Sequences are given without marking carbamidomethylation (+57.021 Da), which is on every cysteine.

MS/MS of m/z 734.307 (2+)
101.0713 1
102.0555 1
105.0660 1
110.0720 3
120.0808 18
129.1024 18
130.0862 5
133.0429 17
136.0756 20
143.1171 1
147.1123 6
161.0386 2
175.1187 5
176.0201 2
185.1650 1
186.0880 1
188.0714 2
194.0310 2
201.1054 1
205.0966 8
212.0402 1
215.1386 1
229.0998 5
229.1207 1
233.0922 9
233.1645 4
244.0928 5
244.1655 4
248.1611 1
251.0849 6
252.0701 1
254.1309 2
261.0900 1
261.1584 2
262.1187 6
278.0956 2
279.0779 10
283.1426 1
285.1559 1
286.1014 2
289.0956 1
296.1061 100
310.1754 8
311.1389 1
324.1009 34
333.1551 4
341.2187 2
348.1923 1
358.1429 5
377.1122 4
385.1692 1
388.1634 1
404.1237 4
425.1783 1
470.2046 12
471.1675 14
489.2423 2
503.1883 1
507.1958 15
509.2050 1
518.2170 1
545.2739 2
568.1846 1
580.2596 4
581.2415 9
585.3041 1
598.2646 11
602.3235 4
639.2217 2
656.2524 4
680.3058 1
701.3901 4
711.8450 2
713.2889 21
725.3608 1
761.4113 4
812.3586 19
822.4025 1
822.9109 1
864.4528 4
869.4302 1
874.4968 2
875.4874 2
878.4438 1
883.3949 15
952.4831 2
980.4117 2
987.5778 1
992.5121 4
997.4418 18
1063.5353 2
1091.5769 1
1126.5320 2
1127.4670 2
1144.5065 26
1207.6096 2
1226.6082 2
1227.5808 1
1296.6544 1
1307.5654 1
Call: CYFNAVDQCYK
Match confidence: 0.99
Modified residues: only the fixed ones
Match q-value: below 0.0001
Protein match: Hydroxymethylglutaryl-CoA synthase (NEMVEDRAFT_v1g120697, A7SJQ1)
Organism: Nematostella vectensis
Stretches of unproven order: none
Explained peaks:
101.0713 imm Q
120.0808 imm F
129.1024 y1-H2O
130.0862 y1-NH3
133.0429 a1
136.0756 imm Y
147.1123 y1
186.0880 int(NA)
244.0928 int(DQ)
262.1187 int(FN)
283.1426 int(YF-CO)
285.1559 int(NAV)
289.0956 int(QC)
296.1061 a2
310.1754 y2
311.1389 int(YF)
324.1009 b2
333.1551 int(FNA)
404.1237 int(DQC)
425.1783 int(YFN)
470.2046 y3
471.1675 b3
503.1883 int(VDQC)
568.1846 b4-NH3
581.2415 y4-NH3
598.2646 y4
639.2217 b5-NH3
656.2524 b5
713.2889 y5
812.3586 y6
883.3949 y7
997.4418 y8
1144.5065 y9
1307.5654 y10

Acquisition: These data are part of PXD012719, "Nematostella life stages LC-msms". The biological source of the sample is Nematostella vectensis. Cleaved with trypsin. Note that the data were acquired on Q Exactive with HCD fragmentation.